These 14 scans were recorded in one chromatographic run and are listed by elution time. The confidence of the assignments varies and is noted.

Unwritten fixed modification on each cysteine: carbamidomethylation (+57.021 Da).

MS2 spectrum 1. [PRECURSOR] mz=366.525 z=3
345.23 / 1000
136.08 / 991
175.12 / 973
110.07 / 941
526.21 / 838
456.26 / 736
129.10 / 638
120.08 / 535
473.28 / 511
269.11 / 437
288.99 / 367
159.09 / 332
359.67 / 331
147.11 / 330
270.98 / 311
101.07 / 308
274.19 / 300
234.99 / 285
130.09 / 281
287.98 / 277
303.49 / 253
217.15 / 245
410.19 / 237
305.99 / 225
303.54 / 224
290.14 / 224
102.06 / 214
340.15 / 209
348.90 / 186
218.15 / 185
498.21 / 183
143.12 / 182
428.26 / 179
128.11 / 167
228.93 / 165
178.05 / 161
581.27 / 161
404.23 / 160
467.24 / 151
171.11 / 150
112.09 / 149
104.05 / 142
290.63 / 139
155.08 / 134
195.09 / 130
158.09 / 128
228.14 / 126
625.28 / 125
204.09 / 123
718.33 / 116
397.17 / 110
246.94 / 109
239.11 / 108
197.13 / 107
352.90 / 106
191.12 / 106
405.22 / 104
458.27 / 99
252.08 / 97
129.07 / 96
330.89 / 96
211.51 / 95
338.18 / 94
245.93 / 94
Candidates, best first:
1) MHAGEVQAVR (confidence 99%)
Modified residues: none | From protein: ABC transporter ATP-binding protein (KB449_21920, A0ABT6TLD2)
Assignments:
345.23 / 1000 = y3
136.08 / 991 = ?
175.12 / 973 = y1
110.07 / 941 = imm H
526.21 / 838 = b5
456.26 / 736 = y4-NH3
129.10 / 638 = ?
120.08 / 535 = ?
473.28 / 511 = y4
269.11 / 437 = b2
288.99 / 367 = ?
159.09 / 332 = ?
359.67 / 331 = ?
147.11 / 330 = ?
270.98 / 311 = ?
101.07 / 308 = imm Q
274.19 / 300 = y2
234.99 / 285 = ?
130.09 / 281 = ?
287.98 / 277 = ?
303.49 / 253 = ?
217.15 / 245 = ?
410.19 / 237 = ?
305.99 / 225 = ?
303.54 / 224 = ?
290.14 / 224 = ?
102.06 / 214 = imm E
340.15 / 209 = b3
348.90 / 186 = ?
218.15 / 185 = ?
498.21 / 183 = a5
143.12 / 182 = ?
428.26 / 179 = ?
128.11 / 167 = ?
228.93 / 165 = ?
178.05 / 161 = ?
581.27 / 161 = ?
404.23 / 160 = ?
467.24 / 151 = ?
171.11 / 150 = ?
112.09 / 149 = imm R-NH3
104.05 / 142 = imm M
290.63 / 139 = ?
155.08 / 134 = ?
195.09 / 130 = ?
158.09 / 128 = y1-NH3
228.14 / 126 = ?
625.28 / 125 = b6
204.09 / 123 = ?
718.33 / 116 = ?
397.17 / 110 = b4
246.94 / 109 = ?
239.11 / 108 = ?
197.13 / 107 = ?
352.90 / 106 = ?
191.12 / 106 = ?
405.22 / 104 = ?
458.27 / 99 = ?
252.08 / 97 = ?
129.07 / 96 = ?
330.89 / 96 = ?
211.51 / 95 = ?
338.18 / 94 = ?
245.93 / 94 = ?

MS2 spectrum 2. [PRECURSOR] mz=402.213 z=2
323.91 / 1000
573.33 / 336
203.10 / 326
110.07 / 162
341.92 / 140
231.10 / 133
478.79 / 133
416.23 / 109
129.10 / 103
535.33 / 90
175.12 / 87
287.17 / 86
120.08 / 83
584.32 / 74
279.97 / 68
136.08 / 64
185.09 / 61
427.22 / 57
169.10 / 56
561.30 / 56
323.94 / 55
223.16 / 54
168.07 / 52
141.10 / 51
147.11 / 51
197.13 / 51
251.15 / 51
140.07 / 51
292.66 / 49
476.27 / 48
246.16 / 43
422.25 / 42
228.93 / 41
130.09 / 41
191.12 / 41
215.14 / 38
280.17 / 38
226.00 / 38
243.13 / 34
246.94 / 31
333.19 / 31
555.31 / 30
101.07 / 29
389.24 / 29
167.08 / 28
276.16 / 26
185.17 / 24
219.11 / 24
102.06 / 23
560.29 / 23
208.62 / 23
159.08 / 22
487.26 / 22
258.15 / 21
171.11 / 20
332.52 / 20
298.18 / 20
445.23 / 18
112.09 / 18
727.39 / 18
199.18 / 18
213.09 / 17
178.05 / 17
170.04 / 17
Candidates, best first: unidentified

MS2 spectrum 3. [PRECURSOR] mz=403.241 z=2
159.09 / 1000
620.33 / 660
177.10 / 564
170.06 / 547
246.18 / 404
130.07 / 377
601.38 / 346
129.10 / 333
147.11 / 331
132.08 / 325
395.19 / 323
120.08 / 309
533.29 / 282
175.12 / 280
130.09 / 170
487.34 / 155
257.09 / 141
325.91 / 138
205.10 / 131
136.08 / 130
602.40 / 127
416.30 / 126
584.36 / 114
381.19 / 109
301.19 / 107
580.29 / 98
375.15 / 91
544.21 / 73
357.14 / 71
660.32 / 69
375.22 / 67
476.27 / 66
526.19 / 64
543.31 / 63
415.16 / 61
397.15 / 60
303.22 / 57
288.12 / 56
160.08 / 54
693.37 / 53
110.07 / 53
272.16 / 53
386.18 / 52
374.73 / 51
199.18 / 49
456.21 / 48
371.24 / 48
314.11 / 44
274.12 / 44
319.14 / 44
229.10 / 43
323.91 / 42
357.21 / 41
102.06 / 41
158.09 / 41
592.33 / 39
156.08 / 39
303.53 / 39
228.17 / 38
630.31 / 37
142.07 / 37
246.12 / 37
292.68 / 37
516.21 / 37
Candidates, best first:
1) GFNALKR (confidence 95%)
Modified residues: none
Assignments:
159.09 / 1000 = ?
620.33 / 660 = ?
177.10 / 564 = a2
170.06 / 547 = ?
246.18 / 404 = ?
130.07 / 377 = ?
601.38 / 346 = y5
129.10 / 333 = ?
147.11 / 331 = ?
132.08 / 325 = ?
395.19 / 323 = ?
120.08 / 309 = imm F
533.29 / 282 = ?
175.12 / 280 = y1
130.09 / 170 = ?
487.34 / 155 = y4
257.09 / 141 = ?
325.91 / 138 = ?
205.10 / 131 = b2
136.08 / 130 = ?
602.40 / 127 = ?
416.30 / 126 = y3
584.36 / 114 = y5-NH3
381.19 / 109 = ?
301.19 / 107 = y5++
580.29 / 98 = ?
375.15 / 91 = ?
544.21 / 73 = ?
357.14 / 71 = ?
660.32 / 69 = ?
375.22 / 67 = ?
476.27 / 66 = ?
526.19 / 64 = ?
543.31 / 63 = ?
415.16 / 61 = ?
397.15 / 60 = ?
303.22 / 57 = y2
288.12 / 56 = ?
160.08 / 54 = ?
693.37 / 53 = ?
110.07 / 53 = ?
272.16 / 53 = ?
386.18 / 52 = ?
374.73 / 51 = y6++
199.18 / 49 = ?
456.21 / 48 = ?
371.24 / 48 = ?
314.11 / 44 = ?
274.12 / 44 = ?
319.14 / 44 = b3
229.10 / 43 = ?
323.91 / 42 = ?
357.21 / 41 = ?
102.06 / 41 = ?
158.09 / 41 = y1-NH3
592.33 / 39 = ?
156.08 / 39 = ?
303.53 / 39 = ?
228.17 / 38 = ?
630.31 / 37 = ?
142.07 / 37 = ?
246.12 / 37 = ?
292.68 / 37 = y5-NH3++
516.21 / 37 = ?

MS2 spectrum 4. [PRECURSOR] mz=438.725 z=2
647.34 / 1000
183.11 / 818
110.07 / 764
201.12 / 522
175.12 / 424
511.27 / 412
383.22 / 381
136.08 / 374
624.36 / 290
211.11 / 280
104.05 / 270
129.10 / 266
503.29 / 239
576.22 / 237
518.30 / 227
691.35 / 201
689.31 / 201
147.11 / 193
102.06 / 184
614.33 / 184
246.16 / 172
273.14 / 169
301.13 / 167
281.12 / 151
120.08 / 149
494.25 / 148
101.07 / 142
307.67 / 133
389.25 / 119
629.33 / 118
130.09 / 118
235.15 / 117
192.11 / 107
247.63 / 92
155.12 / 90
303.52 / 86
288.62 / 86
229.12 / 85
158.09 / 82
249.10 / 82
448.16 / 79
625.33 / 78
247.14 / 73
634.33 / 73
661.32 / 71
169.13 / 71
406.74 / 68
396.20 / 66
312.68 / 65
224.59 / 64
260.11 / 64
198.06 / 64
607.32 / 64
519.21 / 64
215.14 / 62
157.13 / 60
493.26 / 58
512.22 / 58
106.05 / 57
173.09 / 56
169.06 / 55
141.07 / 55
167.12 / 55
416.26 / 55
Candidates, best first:
1) ANGMSLQR (confidence 90%)
Modified residues: none | From protein: Response regulator (KB449_19595, A0ABT6TKD5)
Assignments:
647.34 / 1000 = ?
183.11 / 818 = ?
110.07 / 764 = ?
201.12 / 522 = ?
175.12 / 424 = y1
511.27 / 412 = ?
383.22 / 381 = ?
136.08 / 374 = ?
624.36 / 290 = ?
211.11 / 280 = ?
104.05 / 270 = imm M
129.10 / 266 = ?
503.29 / 239 = y4
576.22 / 237 = ?
518.30 / 227 = ?
691.35 / 201 = y6
689.31 / 201 = ?
147.11 / 193 = ?
102.06 / 184 = ?
614.33 / 184 = ?
246.16 / 172 = ?
273.14 / 169 = ?
301.13 / 167 = ?
281.12 / 151 = ?
120.08 / 149 = ?
494.25 / 148 = ?
101.07 / 142 = imm Q
307.67 / 133 = ?
389.25 / 119 = ?
629.33 / 118 = ?
130.09 / 118 = ?
235.15 / 117 = ?
192.11 / 107 = ?
247.63 / 92 = ?
155.12 / 90 = ?
303.52 / 86 = ?
288.62 / 86 = ?
229.12 / 85 = ?
158.09 / 82 = a2
249.10 / 82 = ?
448.16 / 79 = ?
625.33 / 78 = ?
247.14 / 73 = ?
634.33 / 73 = y5
661.32 / 71 = ?
169.13 / 71 = ?
406.74 / 68 = ?
396.20 / 66 = ?
312.68 / 65 = ?
224.59 / 64 = ?
260.11 / 64 = ?
198.06 / 64 = ?
607.32 / 64 = ?
519.21 / 64 = ?
215.14 / 62 = ?
157.13 / 60 = ?
493.26 / 58 = ?
512.22 / 58 = ?
106.05 / 57 = ?
173.09 / 56 = ?
169.06 / 55 = b2-NH3
141.07 / 55 = ?
167.12 / 55 = ?
416.26 / 55 = y3

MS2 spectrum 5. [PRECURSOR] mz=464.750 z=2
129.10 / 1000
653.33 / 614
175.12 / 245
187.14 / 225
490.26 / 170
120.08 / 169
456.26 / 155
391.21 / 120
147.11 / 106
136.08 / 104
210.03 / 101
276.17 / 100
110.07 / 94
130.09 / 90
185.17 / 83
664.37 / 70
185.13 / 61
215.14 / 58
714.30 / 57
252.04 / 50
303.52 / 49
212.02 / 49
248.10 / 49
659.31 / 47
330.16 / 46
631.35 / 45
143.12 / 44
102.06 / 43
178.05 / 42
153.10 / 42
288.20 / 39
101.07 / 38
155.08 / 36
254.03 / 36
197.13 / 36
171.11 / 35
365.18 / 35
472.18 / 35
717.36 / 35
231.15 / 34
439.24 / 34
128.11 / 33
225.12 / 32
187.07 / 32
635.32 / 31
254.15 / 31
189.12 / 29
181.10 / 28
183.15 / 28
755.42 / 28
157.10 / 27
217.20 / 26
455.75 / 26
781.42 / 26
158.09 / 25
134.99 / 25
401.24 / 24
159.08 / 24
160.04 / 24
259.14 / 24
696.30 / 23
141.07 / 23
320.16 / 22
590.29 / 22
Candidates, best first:
1) FKYTVDR (confidence 40%)
2) something else (confidence 60%)
Assignments:
129.10 / 1000 = ?
653.33 / 614 = y5
175.12 / 245 = y1
187.14 / 225 = ?
490.26 / 170 = y4
120.08 / 169 = imm F
456.26 / 155 = ?
391.21 / 120 = y6++
147.11 / 106 = ?
136.08 / 104 = imm Y
210.03 / 101 = ?
276.17 / 100 = b2
110.07 / 94 = ?
130.09 / 90 = ?
185.17 / 83 = ?
664.37 / 70 = ?
185.13 / 61 = ?
215.14 / 58 = ?
714.30 / 57 = ?
252.04 / 50 = ?
303.52 / 49 = ?
212.02 / 49 = ?
248.10 / 49 = ?
659.31 / 47 = ?
330.16 / 46 = ?
631.35 / 45 = ?
143.12 / 44 = ?
102.06 / 43 = ?
178.05 / 42 = ?
153.10 / 42 = ?
288.20 / 39 = ?
101.07 / 38 = ?
155.08 / 36 = ?
254.03 / 36 = ?
197.13 / 36 = ?
171.11 / 35 = ?
365.18 / 35 = ?
472.18 / 35 = ?
717.36 / 35 = ?
231.15 / 34 = ?
439.24 / 34 = b3
128.11 / 33 = ?
225.12 / 32 = ?
187.07 / 32 = ?
635.32 / 31 = y5-H2O
254.15 / 31 = ?
189.12 / 29 = ?
181.10 / 28 = ?
183.15 / 28 = ?
755.42 / 28 = ?
157.10 / 27 = ?
217.20 / 26 = ?
455.75 / 26 = p-H2O++
781.42 / 26 = y6
158.09 / 25 = y1-NH3
134.99 / 25 = ?
401.24 / 24 = ?
159.08 / 24 = ?
160.04 / 24 = ?
259.14 / 24 = b2-NH3
696.30 / 23 = ?
141.07 / 23 = ?
320.16 / 22 = ?
590.29 / 22 = ?

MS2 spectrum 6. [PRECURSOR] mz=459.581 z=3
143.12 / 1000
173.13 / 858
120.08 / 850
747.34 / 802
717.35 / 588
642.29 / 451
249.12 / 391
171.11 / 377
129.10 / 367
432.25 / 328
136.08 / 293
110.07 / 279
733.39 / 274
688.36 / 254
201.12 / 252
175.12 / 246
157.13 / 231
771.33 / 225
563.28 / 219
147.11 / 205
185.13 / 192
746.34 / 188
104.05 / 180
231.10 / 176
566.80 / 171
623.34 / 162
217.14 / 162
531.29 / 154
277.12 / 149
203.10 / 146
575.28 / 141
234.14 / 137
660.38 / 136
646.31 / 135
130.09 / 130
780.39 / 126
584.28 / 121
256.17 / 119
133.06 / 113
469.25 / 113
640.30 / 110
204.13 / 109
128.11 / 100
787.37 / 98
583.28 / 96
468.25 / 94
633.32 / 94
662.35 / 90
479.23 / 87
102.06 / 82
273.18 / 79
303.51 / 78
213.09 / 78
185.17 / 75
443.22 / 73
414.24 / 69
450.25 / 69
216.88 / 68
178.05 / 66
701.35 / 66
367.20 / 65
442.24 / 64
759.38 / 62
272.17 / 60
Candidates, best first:
1) MIDRNTTIPTSK (confidence 90%)
Modified residues: none
Assignments:
143.12 / 1000 = ?
173.13 / 858 = ?
120.08 / 850 = ?
747.34 / 802 = ?
717.35 / 588 = ?
642.29 / 451 = ?
249.12 / 391 = ?
171.11 / 377 = ?
129.10 / 367 = y1-H2O
432.25 / 328 = y4
136.08 / 293 = ?
110.07 / 279 = ?
733.39 / 274 = ?
688.36 / 254 = ?
201.12 / 252 = ?
175.12 / 246 = ?
157.13 / 231 = ?
771.33 / 225 = ?
563.28 / 219 = ?
147.11 / 205 = y1
185.13 / 192 = ?
746.34 / 188 = ?
104.05 / 180 = imm M
231.10 / 176 = ?
566.80 / 171 = y10++
623.34 / 162 = y11++
217.14 / 162 = a2
531.29 / 154 = ?
277.12 / 149 = ?
203.10 / 146 = ?
575.28 / 141 = ?
234.14 / 137 = y2
660.38 / 136 = ?
646.31 / 135 = ?
130.09 / 130 = y1-NH3
780.39 / 126 = ?
584.28 / 121 = ?
256.17 / 119 = ?
133.06 / 113 = ?
469.25 / 113 = ?
640.30 / 110 = ?
204.13 / 109 = ?
128.11 / 100 = ?
787.37 / 98 = ?
583.28 / 96 = ?
468.25 / 94 = ?
633.32 / 94 = ?
662.35 / 90 = ?
479.23 / 87 = ?
102.06 / 82 = ?
273.18 / 79 = ?
303.51 / 78 = ?
213.09 / 78 = ?
185.17 / 75 = ?
443.22 / 73 = ?
414.24 / 69 = y4-H2O
450.25 / 69 = ?
216.88 / 68 = ?
178.05 / 66 = ?
701.35 / 66 = ?
367.20 / 65 = ?
442.24 / 64 = ?
759.38 / 62 = ?
272.17 / 60 = ?

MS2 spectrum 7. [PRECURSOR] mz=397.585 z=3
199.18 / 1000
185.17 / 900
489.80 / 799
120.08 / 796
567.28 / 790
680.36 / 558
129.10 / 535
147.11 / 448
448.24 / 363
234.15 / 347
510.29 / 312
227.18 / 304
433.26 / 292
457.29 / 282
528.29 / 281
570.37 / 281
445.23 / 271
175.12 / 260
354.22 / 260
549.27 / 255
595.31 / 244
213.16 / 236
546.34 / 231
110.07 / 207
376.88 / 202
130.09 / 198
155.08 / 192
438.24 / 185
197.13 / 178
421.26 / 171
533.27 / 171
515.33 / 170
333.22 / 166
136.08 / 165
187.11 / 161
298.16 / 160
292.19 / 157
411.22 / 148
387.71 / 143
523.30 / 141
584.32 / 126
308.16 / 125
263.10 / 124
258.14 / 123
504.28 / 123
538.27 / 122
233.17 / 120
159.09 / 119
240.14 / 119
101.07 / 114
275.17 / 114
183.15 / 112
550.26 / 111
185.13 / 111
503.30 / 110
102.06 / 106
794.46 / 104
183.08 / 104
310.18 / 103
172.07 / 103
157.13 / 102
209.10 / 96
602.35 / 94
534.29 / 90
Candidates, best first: unknown

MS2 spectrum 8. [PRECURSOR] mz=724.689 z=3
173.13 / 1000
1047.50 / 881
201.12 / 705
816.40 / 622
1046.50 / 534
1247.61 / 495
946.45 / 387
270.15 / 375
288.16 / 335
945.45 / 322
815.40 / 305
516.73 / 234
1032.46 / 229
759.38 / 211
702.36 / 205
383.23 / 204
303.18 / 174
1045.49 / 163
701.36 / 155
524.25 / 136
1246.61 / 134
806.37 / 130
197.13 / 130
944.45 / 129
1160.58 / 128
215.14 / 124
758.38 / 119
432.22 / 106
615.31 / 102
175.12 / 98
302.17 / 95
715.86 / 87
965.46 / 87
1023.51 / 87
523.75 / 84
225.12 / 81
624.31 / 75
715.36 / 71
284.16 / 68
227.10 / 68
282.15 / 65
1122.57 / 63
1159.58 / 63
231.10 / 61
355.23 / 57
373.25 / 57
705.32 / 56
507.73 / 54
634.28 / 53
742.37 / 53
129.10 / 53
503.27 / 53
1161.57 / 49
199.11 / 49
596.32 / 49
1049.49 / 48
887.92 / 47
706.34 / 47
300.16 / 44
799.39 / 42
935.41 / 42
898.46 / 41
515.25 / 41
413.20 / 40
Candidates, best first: unassigned

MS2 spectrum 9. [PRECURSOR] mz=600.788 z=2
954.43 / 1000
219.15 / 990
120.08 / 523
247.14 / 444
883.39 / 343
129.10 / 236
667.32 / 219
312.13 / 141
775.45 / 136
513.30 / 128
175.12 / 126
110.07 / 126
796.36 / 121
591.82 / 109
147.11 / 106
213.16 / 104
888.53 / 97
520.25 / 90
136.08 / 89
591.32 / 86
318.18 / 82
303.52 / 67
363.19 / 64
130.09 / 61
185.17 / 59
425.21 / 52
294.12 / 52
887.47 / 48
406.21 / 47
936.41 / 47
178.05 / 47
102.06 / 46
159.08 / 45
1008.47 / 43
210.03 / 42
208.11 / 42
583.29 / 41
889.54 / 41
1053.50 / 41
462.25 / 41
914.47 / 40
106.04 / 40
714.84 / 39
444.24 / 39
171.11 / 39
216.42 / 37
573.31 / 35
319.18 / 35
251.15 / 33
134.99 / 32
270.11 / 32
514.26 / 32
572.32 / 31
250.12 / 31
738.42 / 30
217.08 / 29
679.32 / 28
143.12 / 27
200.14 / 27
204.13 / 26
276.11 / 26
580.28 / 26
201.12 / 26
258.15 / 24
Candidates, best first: no confident match
Seems to contain ions of: SSHITLVVSEK (2+, m/z 600.34): 147.11 y1; 312.13 b3; 363.19 y3; 425.21 b4; 462.25 y4; 738.42 b7; 775.45 y7

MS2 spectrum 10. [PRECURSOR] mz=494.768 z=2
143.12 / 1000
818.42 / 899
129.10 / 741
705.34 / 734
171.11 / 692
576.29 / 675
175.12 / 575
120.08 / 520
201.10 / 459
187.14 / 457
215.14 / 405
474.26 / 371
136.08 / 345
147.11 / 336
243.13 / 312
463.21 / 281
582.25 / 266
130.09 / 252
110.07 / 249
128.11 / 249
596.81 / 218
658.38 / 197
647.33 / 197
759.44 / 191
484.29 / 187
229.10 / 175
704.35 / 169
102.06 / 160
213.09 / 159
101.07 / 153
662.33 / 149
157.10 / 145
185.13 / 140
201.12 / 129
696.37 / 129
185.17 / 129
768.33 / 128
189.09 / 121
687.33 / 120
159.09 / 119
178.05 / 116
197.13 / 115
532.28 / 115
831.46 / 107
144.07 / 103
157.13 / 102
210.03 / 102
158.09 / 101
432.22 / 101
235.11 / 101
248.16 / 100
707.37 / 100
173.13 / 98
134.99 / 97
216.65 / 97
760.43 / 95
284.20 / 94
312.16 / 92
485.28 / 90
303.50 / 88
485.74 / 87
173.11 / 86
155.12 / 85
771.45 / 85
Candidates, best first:
1) AVLELCQR (confidence 80%)
2) something else (confidence 20%)
Assignments:
143.12 / 1000 = a2
818.42 / 899 = y6
129.10 / 741 = ?
705.34 / 734 = y5
171.11 / 692 = b2
576.29 / 675 = y4
175.12 / 575 = y1
120.08 / 520 = ?
201.10 / 459 = ?
187.14 / 457 = ?
215.14 / 405 = ?
474.26 / 371 = ?
136.08 / 345 = ?
147.11 / 336 = ?
243.13 / 312 = ?
463.21 / 281 = y3
582.25 / 266 = ?
130.09 / 252 = ?
110.07 / 249 = ?
128.11 / 249 = ?
596.81 / 218 = ?
658.38 / 197 = ?
647.33 / 197 = ?
759.44 / 191 = ?
484.29 / 187 = ?
229.10 / 175 = ?
704.35 / 169 = ?
102.06 / 160 = imm E
213.09 / 159 = ?
101.07 / 153 = imm Q
662.33 / 149 = ?
157.10 / 145 = ?
185.13 / 140 = ?
201.12 / 129 = ?
696.37 / 129 = ?
185.17 / 129 = ?
768.33 / 128 = ?
189.09 / 121 = ?
687.33 / 120 = y5-H2O
159.09 / 119 = ?
178.05 / 116 = ?
197.13 / 115 = ?
532.28 / 115 = ?
831.46 / 107 = ?
144.07 / 103 = ?
157.13 / 102 = ?
210.03 / 102 = ?
158.09 / 101 = y1-NH3
432.22 / 101 = ?
235.11 / 101 = ?
248.16 / 100 = ?
707.37 / 100 = ?
173.13 / 98 = ?
134.99 / 97 = ?
216.65 / 97 = ?
760.43 / 95 = ?
284.20 / 94 = b3
312.16 / 92 = ?
485.28 / 90 = ?
303.50 / 88 = ?
485.74 / 87 = ?
173.11 / 86 = ?
155.12 / 85 = ?
771.45 / 85 = ?

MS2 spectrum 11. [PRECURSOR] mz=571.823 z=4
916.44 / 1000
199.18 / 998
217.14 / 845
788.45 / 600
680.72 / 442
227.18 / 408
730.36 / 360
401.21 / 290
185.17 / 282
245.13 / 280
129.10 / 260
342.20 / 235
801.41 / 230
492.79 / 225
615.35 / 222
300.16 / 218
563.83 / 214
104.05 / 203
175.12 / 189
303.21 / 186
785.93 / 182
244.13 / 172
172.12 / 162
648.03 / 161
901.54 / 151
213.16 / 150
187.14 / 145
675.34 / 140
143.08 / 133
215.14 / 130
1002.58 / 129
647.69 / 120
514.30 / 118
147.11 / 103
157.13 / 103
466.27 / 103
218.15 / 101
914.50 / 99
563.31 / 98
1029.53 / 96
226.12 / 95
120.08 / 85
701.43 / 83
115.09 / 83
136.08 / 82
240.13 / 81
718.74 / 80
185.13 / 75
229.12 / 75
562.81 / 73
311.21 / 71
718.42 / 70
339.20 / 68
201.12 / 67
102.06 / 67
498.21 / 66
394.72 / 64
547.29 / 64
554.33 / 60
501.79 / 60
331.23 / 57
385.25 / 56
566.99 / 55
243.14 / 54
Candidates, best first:
1) MIVIEKPKIESVEIQEDKR (confidence 98%)
Modified residues: none | From protein: DNA-directed RNA polymerase subunit alpha (rpoA, A0ABT6TAV5)
Assignments:
916.44 / 1000 = ?
199.18 / 998 = ?
217.14 / 845 = a2
788.45 / 600 = ?
680.72 / 442 = y17+++
227.18 / 408 = ?
730.36 / 360 = ?
401.21 / 290 = y3-NH3
185.17 / 282 = ?
245.13 / 280 = b2
129.10 / 260 = ?
342.20 / 235 = internal VIE
801.41 / 230 = ?
492.79 / 225 = ?
615.35 / 222 = ?
300.16 / 218 = ?
563.83 / 214 = ?
104.05 / 203 = imm M
175.12 / 189 = y1
303.21 / 186 = y2
785.93 / 182 = y13++
244.13 / 172 = ?
172.12 / 162 = ?
648.03 / 161 = y16+++ isotope
901.54 / 151 = ?
213.16 / 150 = ?
187.14 / 145 = ?
675.34 / 140 = y5
143.08 / 133 = ?
215.14 / 130 = ?
1002.58 / 129 = ?
647.69 / 120 = y16+++
514.30 / 118 = ?
147.11 / 103 = ?
157.13 / 103 = ?
466.27 / 103 = ?
218.15 / 101 = ?
914.50 / 99 = y15++
563.31 / 98 = ?
1029.53 / 96 = ?
226.12 / 95 = ?
120.08 / 85 = ?
701.43 / 83 = ?
115.09 / 83 = ?
136.08 / 82 = ?
240.13 / 81 = ?
718.74 / 80 = ?
185.13 / 75 = ?
229.12 / 75 = ?
562.81 / 73 = ?
311.21 / 71 = ?
718.42 / 70 = y18+++
339.20 / 68 = ?
201.12 / 67 = ?
102.06 / 67 = imm E
498.21 / 66 = ?
394.72 / 64 = y6++
547.29 / 64 = y4
554.33 / 60 = ?
501.79 / 60 = ?
331.23 / 57 = ?
385.25 / 56 = ?
566.99 / 55 = y14+++
243.14 / 54 = ?

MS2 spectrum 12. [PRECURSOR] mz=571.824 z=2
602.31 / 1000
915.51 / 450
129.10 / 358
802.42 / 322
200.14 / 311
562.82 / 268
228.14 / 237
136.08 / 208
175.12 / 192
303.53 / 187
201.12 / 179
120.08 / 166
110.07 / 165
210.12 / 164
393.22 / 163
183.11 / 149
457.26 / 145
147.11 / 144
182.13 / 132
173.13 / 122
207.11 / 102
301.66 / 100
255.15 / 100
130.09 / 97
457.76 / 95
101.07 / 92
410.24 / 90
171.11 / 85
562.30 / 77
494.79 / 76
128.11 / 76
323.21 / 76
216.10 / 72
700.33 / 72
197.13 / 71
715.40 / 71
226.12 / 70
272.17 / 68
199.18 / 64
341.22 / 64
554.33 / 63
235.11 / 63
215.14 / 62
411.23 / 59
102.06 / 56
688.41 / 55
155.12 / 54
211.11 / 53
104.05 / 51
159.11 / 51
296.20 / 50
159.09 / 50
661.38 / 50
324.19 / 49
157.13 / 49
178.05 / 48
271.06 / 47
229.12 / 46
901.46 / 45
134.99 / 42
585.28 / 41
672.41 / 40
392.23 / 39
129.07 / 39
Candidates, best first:
1) QVISIPAGMAR (confidence 90%)
Modified residues: none | From protein: DedA family protein (KB449_21575, A0ABT6TL16)
Assignments:
602.31 / 1000 = y6
915.51 / 450 = y9
129.10 / 358 = ?
802.42 / 322 = y8
200.14 / 311 = a2
562.82 / 268 = p-H2O++
228.14 / 237 = b2
136.08 / 208 = ?
175.12 / 192 = y1
303.53 / 187 = ?
201.12 / 179 = internal IS
120.08 / 166 = ?
110.07 / 165 = ?
210.12 / 164 = b2-H2O
393.22 / 163 = ?
183.11 / 149 = internal IS-H2O
457.26 / 145 = ?
147.11 / 144 = ?
182.13 / 132 = ?
173.13 / 122 = internal IS-CO
207.11 / 102 = ?
301.66 / 100 = y6++
255.15 / 100 = ?
130.09 / 97 = ?
457.76 / 95 = ?
101.07 / 92 = a1
410.24 / 90 = b4-H2O
171.11 / 85 = ?
562.30 / 77 = ?
494.79 / 76 = ?
128.11 / 76 = ?
323.21 / 76 = b3-H2O
216.10 / 72 = ?
700.33 / 72 = ?
197.13 / 71 = ?
715.40 / 71 = y7
226.12 / 70 = internal PAG
272.17 / 68 = ?
199.18 / 64 = ?
341.22 / 64 = b3
554.33 / 63 = ?
235.11 / 63 = ?
215.14 / 62 = ?
411.23 / 59 = b4-NH3
102.06 / 56 = ?
688.41 / 55 = ?
155.12 / 54 = ?
211.11 / 53 = b2-NH3
104.05 / 51 = imm M
159.11 / 51 = ?
296.20 / 50 = ?
159.09 / 50 = ?
661.38 / 50 = ?
324.19 / 49 = b3-NH3
157.13 / 49 = ?
178.05 / 48 = ?
271.06 / 47 = ?
229.12 / 46 = ?
901.46 / 45 = ?
134.99 / 42 = ?
585.28 / 41 = y6-NH3
672.41 / 40 = ?
392.23 / 39 = ?
129.07 / 39 = internal AG

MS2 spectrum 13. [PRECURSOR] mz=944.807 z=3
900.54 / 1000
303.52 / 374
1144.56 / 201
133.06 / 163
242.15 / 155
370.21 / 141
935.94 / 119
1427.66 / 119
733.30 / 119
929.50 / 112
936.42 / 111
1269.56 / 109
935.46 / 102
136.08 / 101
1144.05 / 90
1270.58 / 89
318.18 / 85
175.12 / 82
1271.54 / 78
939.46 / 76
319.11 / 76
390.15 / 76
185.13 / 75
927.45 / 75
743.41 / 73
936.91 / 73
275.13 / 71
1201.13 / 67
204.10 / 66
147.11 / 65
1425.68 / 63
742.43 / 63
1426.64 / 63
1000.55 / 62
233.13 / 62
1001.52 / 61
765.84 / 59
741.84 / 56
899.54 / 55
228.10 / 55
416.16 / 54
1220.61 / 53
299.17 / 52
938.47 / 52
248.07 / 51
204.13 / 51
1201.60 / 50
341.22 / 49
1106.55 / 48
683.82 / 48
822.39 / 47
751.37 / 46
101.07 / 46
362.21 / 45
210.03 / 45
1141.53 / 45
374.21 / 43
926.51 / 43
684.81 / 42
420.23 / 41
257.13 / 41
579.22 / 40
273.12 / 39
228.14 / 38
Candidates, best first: not identified

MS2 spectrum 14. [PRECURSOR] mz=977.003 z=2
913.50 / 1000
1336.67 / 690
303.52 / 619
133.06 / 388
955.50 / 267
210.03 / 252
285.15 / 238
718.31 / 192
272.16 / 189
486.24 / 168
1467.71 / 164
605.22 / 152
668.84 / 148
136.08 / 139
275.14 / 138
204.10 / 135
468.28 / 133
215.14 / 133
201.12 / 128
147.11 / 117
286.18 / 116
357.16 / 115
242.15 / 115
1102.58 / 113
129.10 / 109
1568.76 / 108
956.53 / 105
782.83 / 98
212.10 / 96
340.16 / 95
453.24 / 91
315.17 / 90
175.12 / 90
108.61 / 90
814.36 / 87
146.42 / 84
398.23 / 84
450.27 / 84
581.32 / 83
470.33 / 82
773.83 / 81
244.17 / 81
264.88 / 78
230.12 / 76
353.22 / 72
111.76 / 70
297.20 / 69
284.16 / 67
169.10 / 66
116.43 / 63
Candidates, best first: not identified

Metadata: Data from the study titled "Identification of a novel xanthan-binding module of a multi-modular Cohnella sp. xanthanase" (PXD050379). Species of origin: Cohnella sp. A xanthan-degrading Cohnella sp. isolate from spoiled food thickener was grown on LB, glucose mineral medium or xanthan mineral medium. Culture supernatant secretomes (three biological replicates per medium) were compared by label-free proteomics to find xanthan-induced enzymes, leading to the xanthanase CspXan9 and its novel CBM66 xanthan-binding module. Experimental condition: strain: 56 VKM B-36720; genome: JAZDQE000000000; material: culture supernatant (secretome); extract: in-gel tryptic digest. The proteins had been digested by trypsin. Setup: Q Exactive HF, HCD.